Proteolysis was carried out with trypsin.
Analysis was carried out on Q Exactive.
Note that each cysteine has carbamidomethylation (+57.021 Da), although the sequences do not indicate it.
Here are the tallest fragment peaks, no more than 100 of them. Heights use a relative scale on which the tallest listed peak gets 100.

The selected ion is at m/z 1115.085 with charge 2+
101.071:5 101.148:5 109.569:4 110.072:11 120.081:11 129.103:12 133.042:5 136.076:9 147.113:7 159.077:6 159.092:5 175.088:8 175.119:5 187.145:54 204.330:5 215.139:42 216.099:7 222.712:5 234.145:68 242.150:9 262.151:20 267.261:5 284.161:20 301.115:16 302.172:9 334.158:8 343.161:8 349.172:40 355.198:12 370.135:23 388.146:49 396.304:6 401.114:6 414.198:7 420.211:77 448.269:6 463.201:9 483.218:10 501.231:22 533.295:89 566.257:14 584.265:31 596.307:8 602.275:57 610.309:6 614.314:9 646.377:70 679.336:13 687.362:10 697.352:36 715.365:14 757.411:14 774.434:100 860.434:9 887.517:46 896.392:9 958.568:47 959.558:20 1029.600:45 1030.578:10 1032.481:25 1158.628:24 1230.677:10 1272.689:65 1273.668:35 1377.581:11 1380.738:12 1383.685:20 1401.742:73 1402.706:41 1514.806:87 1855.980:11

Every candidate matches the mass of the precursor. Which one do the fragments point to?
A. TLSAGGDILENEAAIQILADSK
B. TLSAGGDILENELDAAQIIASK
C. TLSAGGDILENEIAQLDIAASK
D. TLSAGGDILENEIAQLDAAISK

TLSAGGDILENEAAIQILADSK, candidate A. Totals of matched b and y ions: 18 for A, 11 for B, 11 for C and 11 for D.

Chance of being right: 99%
Ions assigned:
  147.11 y1
  234.15 y2
  349.17 y3
  420.21 y4
  533.30 y5
  646.38 y6
  774.43 y7
  887.52 y8
  958.57 y9
  1029.60 y10
  1158.63 y11
  1272.69 y12
  1401.74 y13
  1514.81 y14
  215.14 b2
  302.17 b3
  602.28 b7
  715.37 b8
  129.10 y1-H2O
  757.41 y7-NH3
  284.16 b3-H2O
  355.20 b4-H2O
  584.27 b7-H2O
  697.35 b8-H2O
  187.15 a2
  159.08 int SA
  216.10 int SAG
  242.15 int IQ
  301.12 int AGGD
  343.16 int GGDI
  101.07 immonium Q